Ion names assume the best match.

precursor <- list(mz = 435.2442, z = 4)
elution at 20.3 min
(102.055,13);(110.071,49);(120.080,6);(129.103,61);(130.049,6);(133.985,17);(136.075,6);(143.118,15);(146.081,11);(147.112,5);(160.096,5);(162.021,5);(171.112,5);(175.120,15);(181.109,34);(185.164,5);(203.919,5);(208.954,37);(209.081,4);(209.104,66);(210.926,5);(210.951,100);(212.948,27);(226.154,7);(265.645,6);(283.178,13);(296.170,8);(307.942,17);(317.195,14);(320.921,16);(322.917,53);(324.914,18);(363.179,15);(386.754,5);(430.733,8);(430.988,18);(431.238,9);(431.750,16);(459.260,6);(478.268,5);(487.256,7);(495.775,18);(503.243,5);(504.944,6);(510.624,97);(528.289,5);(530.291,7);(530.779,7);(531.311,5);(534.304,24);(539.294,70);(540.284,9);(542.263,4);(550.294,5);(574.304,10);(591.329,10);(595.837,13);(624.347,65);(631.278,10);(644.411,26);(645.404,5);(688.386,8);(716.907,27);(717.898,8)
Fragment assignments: [(175.120, "y1 +R"), (591.329, "y4 +PYR"), (296.170, "y4++"), (431.750, "y7++ +SAL"), (495.775, "y8++ +Q"), (539.294, "y9++ +S"), (595.837, "y10++ +L"), (624.347, "y11++ +G"), (688.386, "y12++ +K"), (459.260, "y12+++"), (716.907, "y13++ +G"), (478.268, "y13+++"), (510.624, "y14+++ +P"), (534.304, "y15+++ +A"), (209.104, "b2 +HA"), (363.179, "b4 +PG"), (574.304, "b12++"), (487.256, "y8-NH3++"), (530.779, "y9-NH3++"), (530.291, "b6-H2O"), (265.645, "b6-H2O++"), (181.109, "a2"), (430.733, "precursor-H2O++++"), (430.988, "precursor-NH3++++"), (143.118, "internal GL-CO"), (171.112, "internal GL"), (283.178, "internal PGK"), (110.071, "H immonium"), (136.075, "Y immonium"), (431.238, "precursor-NH3++++ 13C")]
Peptide candidates:
* HAPGKGLSQSALPYRR (prob. 99%)
Modified residues: none | Mass error: +2.4 ppm | Cleavages seen: 11 of 15 | Neutral mass: 1736.948 Da

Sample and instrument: Source species: Homo sapiens. Sample details: genotype: CPE knockout. Note that the peptides were measured with no protease digestion. The mass spectrometer was Orbitrap Exploris 480.